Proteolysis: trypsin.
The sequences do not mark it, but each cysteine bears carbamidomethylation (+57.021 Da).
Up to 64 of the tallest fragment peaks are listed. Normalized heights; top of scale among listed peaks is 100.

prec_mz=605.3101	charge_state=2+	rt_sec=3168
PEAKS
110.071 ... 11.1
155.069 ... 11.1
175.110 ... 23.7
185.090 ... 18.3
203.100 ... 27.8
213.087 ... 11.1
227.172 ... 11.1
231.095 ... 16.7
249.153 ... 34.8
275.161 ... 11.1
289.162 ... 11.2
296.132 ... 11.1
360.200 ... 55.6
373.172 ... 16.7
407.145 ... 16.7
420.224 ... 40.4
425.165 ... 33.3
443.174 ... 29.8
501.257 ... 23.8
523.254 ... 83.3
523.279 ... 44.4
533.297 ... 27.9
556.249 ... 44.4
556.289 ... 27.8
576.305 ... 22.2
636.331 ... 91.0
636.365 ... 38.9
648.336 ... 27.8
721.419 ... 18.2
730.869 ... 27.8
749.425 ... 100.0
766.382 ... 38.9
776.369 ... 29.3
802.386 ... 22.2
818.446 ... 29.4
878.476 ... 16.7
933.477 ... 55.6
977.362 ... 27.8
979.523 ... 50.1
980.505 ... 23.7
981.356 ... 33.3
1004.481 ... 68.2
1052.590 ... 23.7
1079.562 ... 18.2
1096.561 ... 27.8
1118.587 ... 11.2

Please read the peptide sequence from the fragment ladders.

At charge 2+, a precursor m/z of 605.3101 gives a neutral mass of 1208.606 Da.

Take water plus a proton (19.018) as the start and read the y series from the C-terminus:
y2 289.162: +270.144 = a gap that could be N + R
y3 360.200: +71.038 = A
y4 523.254: +163.054 = Y
y6 749.425: +226.171 = perhaps L/I + L/I
y7 878.476: +129.051 = E
y8 979.523: +101.047 = T
From the last y ion to the intact peptide (MH+): 230.09 = a gap that could be E + T, or M + V

The steps fix <230.09>TE<226.171>YA<270.144>, where a mass stands for residues that they leave open.

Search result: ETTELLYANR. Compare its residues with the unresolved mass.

230.09 = ET (calculated 230.090)
226.171 = LL (calculated 226.168)
270.144 = NR (calculated 270.144)
Total: 1208.604 Da calculated, 1208.606 Da from the precursor.

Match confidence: confident, 99%
Explained peaks:
- y6, 749.425
- y4, 523.254
- y3, 360.200
- y8, 979.523
- b4-H2O, 443.174
- a2, 203.100
- b2, 231.095
- y7, 878.476
- y2, 289.162
- b2-H2O, 213.087